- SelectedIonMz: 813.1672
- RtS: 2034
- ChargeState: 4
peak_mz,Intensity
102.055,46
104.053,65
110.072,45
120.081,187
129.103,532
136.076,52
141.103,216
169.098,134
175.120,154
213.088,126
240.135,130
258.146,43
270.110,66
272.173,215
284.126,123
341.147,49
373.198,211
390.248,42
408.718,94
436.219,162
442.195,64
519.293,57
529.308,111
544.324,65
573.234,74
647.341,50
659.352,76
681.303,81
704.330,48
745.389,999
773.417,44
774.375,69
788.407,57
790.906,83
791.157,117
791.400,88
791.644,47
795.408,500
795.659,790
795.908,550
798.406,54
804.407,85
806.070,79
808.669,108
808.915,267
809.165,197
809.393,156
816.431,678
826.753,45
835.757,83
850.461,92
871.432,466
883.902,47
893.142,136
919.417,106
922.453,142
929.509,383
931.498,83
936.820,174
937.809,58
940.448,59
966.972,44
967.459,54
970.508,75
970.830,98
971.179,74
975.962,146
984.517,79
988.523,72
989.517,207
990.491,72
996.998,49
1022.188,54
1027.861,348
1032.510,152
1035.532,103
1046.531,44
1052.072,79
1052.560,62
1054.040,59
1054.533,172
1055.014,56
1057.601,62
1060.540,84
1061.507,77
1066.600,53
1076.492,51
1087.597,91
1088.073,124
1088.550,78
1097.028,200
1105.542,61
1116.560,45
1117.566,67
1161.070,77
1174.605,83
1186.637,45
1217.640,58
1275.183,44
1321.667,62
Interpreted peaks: 175.12 = y1, 390.25 = y3, 519.29 = y4, 745.39 = y6, 373.20 = y6²⁺, 816.43 = y7, 408.72 = y7²⁺, 929.51 = y8, 1057.60 = y9, 529.31 = y9²⁺, 1186.64 = y10, 1052.07 = y18²⁺, 1087.60 = y19²⁺, 1275.18 = y22²⁺, 850.46 = y22³⁺, 893.14 = y23³⁺, 936.82 = y24³⁺, 970.51 = y25³⁺, 989.52 = y26³⁺, 1027.86 = y27³⁺, 795.41 = y28⁴⁺, 169.10 = b2, 284.13 = b3, 341.15 = b4, 442.20 = b5, 573.23 = b6, 1076.49 = b10, 883.90 = b16²⁺, 919.42 = b17²⁺, 975.96 = b18²⁺, 1032.51 = b19²⁺, 1097.03 = b20²⁺, 1161.07 = b21²⁺, 774.38 = b21³⁺, 835.76 = b23³⁺, 798.41 = y7-H2O, 967.46 = b18-NH3²⁺, 141.10 = a2, 808.67 = precursor-H2O⁴⁺, 808.92 = precursor-NH3⁴⁺, 213.09 = PD internal, 240.14 = EK-H2O internal, 258.15 = EK internal, 270.11 = PDG internal, 102.06 = immonium E, 104.05 = immonium M, 120.08 = immonium F, 136.08 = immonium Y, 795.66 = y28⁴⁺ iso1, 795.91 = y28⁴⁺ iso2, 809.17 = precursor-NH3⁴⁺ iso1
Match: APDGTMQDFLAGENRYALLEKIAPEESKR
Assignment confidence: confident, 99%
Monoisotopic mass: 3248.6136 Da; Share of listed intensity explained: 65%; Backbone bonds with an ion: 20 of 28; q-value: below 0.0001; From protein: Pyruvate:ferredoxin oxidoreductase (poR, Q726T1); Taxon: Nitratidesulfovibrio vulgaris; Residues whose order the peaks leave open: D8-L10, G12-Y16, P24-E25, S27-K28
Apparently also in the isolation window: ESIPLRYEQGFMLPDDGAQLR (3+, m/z 812.41): 544.32 = y5, 659.35 = y6, 871.43 = y8, 984.52 = y9, 988.52 = b8

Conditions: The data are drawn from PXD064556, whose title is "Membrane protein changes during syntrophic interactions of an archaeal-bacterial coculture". Species in the dataset: Nitratidesulfovibrio vulgaris str. Hildenborough and Methanococcus maripaludis S2. Digestion protease: trypsin. Instrument = Orbitrap Exploris 480; fragmentation = HCD.